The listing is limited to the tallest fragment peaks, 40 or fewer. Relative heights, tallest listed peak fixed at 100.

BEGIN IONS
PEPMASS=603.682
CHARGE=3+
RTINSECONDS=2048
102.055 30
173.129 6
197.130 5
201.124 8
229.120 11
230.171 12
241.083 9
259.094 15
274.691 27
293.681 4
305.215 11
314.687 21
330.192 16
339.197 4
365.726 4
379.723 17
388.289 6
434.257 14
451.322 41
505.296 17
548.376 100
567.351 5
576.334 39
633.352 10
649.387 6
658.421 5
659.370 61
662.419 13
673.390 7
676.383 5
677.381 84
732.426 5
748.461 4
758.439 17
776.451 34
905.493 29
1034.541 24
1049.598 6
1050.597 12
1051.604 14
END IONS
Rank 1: (tmtpro)-EAATVEELNPK(tmtpro)
Certainty: confident
Calculated mass: 1808.0177 Da
Intensity explained: 79%
Protein match: Nucleosome assembly protein 1-like 4 (Nap1l4, Q78ZA7)
Location: 147-157
Measured neutral mass: 1808.024 Da
Order not shown by the fragments: none
Peak identities: 102.055 (imm. E), 173.129 (TV-CO internal), 201.124 (TV internal), 229.120 (VE internal), 241.083 (EE-H2O internal), 259.094 (EE internal), 274.691 (y2++), 305.215 (tag ion), 434.257 (b1), 451.322 (y1), 505.296 (b2), 548.376 (y2), 576.334 (b3), 649.387 (a4), 659.370 (b4-H2O), 662.419 (y3), 677.381 (b4), 748.461 (a5), 758.439 (b5-H2O), 776.451 (b5), 905.493 (b6), 1034.541 (b7)

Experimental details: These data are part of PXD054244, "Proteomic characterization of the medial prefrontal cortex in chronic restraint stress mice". The sample was obtained from Mus musculus. Experimental condition: material: medial prefrontal cortex. The protease used was trypsin. Data were collected on Orbitrap Fusion Lumos.